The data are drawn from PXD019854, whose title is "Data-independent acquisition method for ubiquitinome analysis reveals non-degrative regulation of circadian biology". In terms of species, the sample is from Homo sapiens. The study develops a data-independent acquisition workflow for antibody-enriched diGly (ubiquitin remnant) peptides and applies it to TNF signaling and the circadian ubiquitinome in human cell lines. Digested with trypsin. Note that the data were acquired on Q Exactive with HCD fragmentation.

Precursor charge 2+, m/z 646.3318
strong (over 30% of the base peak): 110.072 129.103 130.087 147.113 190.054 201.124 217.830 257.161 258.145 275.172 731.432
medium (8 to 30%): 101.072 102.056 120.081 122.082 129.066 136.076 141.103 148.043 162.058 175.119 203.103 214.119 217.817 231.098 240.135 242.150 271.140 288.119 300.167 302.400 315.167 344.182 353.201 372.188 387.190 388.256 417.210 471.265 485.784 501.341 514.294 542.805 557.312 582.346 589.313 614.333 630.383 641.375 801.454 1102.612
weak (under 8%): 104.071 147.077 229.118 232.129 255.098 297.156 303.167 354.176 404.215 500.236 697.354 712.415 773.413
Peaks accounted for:
101.072: Q immonium
102.056: E immonium
129.103: y(1)-H2O
130.087: y(1)-NH3
147.113: y(1)
162.058: a(1)
190.054: b(1)
255.098: b(2)-CH4SO
257.161: y(2)-H2O
258.145: y(2)-NH3
275.172: y(2)
344.182: internal TEL
388.256: y(3)
501.341: y(4)
542.805: y(8)-H2O++
614.333: precursor-CH4SO++
630.383: y(5)
731.432: y(6)
1102.612: y(8)
Rank 1: (ac)-M(ox)EK(gg)TELIQK
Confidence in the match: high
Formula: C54H94N14O20S
Monoisotopic mass: 1290.6490 Da
Error: +0.1 ppm
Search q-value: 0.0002
Source protein: 14-3-3 protein theta (YWHAQ, P27348)
Measured neutral mass: 1290.649 Da
Order not fixed by the main ion series: E2-K3
Likely interfering peptide: TEGYEAGLAPQR/2 at m/z 646.31, with y(1) 175.119, b(2) 231.098, b(3) 288.119, y(4) 471.265, y(6) 641.375, y(7) 712.415